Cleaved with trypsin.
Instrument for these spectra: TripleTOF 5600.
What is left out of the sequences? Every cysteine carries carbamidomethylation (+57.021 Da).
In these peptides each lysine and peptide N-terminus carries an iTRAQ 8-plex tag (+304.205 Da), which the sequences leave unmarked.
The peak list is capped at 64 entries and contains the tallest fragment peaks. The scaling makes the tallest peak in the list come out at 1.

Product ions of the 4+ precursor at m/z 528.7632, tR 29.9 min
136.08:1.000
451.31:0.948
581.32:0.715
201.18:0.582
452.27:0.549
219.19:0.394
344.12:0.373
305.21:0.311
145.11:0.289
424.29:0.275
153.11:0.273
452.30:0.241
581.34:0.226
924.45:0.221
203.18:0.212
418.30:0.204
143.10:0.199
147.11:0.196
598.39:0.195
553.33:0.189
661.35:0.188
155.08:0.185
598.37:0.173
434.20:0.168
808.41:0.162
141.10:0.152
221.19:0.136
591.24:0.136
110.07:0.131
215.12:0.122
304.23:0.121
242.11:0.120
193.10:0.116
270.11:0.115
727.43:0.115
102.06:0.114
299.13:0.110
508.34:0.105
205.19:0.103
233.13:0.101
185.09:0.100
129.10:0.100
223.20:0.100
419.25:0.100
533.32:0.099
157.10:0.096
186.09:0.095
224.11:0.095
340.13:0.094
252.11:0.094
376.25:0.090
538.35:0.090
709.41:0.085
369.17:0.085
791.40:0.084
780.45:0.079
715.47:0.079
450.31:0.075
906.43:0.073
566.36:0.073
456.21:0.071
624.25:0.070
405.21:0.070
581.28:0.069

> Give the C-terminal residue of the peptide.
The residue is lysine (K).

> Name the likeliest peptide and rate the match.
{"FEPMDPGSGYEFK": "99%"}

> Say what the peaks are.
y_1 451.31 | y_2 598.39 | y_3 727.43 | b_1 452.27 | b_2 581.32 | b_5 924.45 | y_2-NH3 581.34 | y_3-H2O 709.41 | b_4-H2O 791.40 | b_5-H2O 906.43 | a_1 424.29 | a_2 553.33 | internal-PGS 242.11 | internal-DPG 270.11 | internal-PGSG 299.13 | internal-PMD 344.12 | internal-PGSGYE 591.24 | E immonium 102.06 | Y immonium 136.08 | cleaved tag 305.21

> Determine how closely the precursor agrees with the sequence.
By calculation the m/z is 528.7697, which means an error of -12.2 ppm.